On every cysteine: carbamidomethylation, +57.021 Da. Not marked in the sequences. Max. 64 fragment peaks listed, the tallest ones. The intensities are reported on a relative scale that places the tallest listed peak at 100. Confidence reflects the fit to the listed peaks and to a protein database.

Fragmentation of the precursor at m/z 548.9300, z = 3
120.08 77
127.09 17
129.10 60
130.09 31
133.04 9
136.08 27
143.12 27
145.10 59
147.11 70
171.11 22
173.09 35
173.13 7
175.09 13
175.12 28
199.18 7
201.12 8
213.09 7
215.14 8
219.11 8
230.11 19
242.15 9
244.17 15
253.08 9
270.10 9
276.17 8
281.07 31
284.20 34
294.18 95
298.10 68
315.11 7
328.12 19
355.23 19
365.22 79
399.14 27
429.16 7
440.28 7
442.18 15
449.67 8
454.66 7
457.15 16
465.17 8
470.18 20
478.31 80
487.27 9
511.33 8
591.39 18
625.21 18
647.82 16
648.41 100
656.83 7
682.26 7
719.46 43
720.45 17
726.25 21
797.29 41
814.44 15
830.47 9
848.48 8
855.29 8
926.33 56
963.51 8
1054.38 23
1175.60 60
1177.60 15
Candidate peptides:
1. ATCHPDDEAGLLAFK (secure, 99%)
Modifications: only the fixed ones; Molecular formula: C71H109N19O24S; Precursor mass error: +4.1 ppm; Share of listed intensity explained: 79%; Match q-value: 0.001; Cleavage: one end was not made by the enzyme
Interpreted peaks: 120.08 -> immonium F, 129.10 -> y1-H2O+, 130.09 -> y1-NH3+, 133.04 -> immonium C(cam), 143.12 -> int. GL-CO, 145.10 -> a2+, 147.11 -> y1+, 171.11 -> int. GL, 173.09 -> b2+, 213.09 -> int. PD, 219.11 -> int. AF, 242.15 -> int. AGL, 270.10 -> int. CH-CO, 276.17 -> y2-H2O+, 284.20 -> int. GLL, 294.18 -> y2+, 298.10 -> int. CH, 315.11 -> b3-H2O+, 328.12 -> int. PDD, 355.23 -> int. AGLL, 365.22 -> y3+, 399.14 -> b7++, 442.18 -> a4+, 454.66 -> b8-H2O++, 465.17 -> int. HPDD, 470.18 -> b4+, 478.31 -> y4+, 591.39 -> y5+, 647.82 -> y12-H2O++, 648.41 -> y6+, 656.83 -> y12++, 682.26 -> b6+, 719.46 -> y7+, 797.29 -> b7+, 830.47 -> y8-H2O+, 848.48 -> y8+, 926.33 -> b8+, 963.51 -> y9+, 1054.38 -> b10+, 1175.60 -> y11+

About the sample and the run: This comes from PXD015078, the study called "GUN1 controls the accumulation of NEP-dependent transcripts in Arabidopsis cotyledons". Biological source: Arabidopsis thaliana. Experimental condition: strain: Col-0; genotype: wild type; material: seedlings (cotyledons); treatment: none (no lincomycin); time: 6 days after sowing; extract: soluble protein fraction. Enzyme used for proteolysis: trypsin. MS instrument: Q Exactive.